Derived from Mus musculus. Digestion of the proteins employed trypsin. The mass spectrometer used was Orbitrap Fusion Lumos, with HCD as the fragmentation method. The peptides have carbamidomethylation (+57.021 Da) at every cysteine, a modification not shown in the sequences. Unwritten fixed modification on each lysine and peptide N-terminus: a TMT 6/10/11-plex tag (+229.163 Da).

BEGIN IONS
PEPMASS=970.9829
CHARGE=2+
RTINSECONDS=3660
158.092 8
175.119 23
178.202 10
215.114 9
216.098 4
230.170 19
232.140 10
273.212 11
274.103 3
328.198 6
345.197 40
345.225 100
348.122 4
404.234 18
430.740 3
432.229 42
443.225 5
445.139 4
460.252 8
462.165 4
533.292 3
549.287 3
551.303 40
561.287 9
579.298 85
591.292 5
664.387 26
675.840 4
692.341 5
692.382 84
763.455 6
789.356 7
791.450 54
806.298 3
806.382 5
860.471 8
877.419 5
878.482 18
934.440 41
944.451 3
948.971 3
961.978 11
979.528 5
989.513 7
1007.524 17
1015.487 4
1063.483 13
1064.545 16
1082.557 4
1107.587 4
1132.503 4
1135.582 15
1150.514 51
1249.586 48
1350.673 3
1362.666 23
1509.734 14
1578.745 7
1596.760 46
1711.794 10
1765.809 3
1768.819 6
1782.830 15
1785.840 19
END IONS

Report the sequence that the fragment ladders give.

The precursor ion at m/z 970.9829 carries charge 2+, so its neutral mass is 1939.951 Da.

y series, reading in from the C-terminus, initial value water plus a proton (19.018):
y1 175.119: +156.101 = R
y2 232.140: +57.021 = G
y3 345.225: +113.085 = L/I
y4 460.252: +115.027 = D
y5 591.292: +131.040 = M
y6 692.341: +101.049 = T
y7 806.382: +114.041 = N
y8 877.419: +71.037 = A
y9 934.440: +57.021 = G
y10 1063.483: +129.043 = E
y11 1150.514: +87.031 = S
y12 1249.586: +99.072 = V
y13 1362.666: +113.080 = L/I
y14 1509.734: +147.068 = F
Remaining mass between the last y ion and MH+: 431.22 = a gap that could be A + M, or D + S, after taking off the terminal +229.16

The b ions, taken from the N-terminus, build up from a proton (1.007):
b1 345.197: +344.190 = D with the terminal +229.16
b2 432.229: +87.032 = S
b3 579.298: +147.069 = F
b4 692.382: +113.084 = L/I
b5 791.450: +99.068 = V
b6 878.482: +87.032 = S
b7 1007.524: +129.042 = E
b8 1064.545: +57.021 = G
b9 1135.582: +71.037 = A
b11 1350.673: +215.091 = a gap that could be N + T, or Q + S

It matches DSFIVSEGANTMDIGR, which is 1939.951 Da by calculation. Caveat: nothing in these steps tells L from I.

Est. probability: 0.99
Annotated peaks: 175.119: y(1) | 232.140: y(2) | 345.225: y(3) | 460.252: y(4) | 591.292: y(5) | 692.341: y(6) | 806.382: y(7) | 877.419: y(8) | 934.440: y(9) | 1063.483: y(10) | 1150.514: y(11) | 1249.586: y(12) | 1362.666: y(13) | 1509.734: y(14) | 345.197: b(1) | 432.229: b(2) | 579.298: b(3) | 692.382: b(4) | 791.450: b(5) | 878.482: b(6) | 1007.524: b(7) | 1064.545: b(8) | 1135.582: b(9) | 1350.673: b(11) | 158.092: y(1)-NH3 | 215.114: y(2)-NH3 | 328.198: y(3)-NH3 | 443.225: y(4)-NH3 | 789.356: y(7)-NH3 | 1132.503: y(11)-H2O | 561.287: b(3)-H2O | 860.471: b(6)-H2O | 989.513: b(7)-H2O | 404.234: a(2) | 551.303: a(3) | 664.387: a(4) | 763.455: a(5) | 979.528: a(7) | 1107.587: a(9) | 961.978: precursor-H2O²⁺ | 216.098: internal NT | 274.103: internal SEG | 348.122: internal TMD | 462.165: internal NTMD | 230.170: whole tag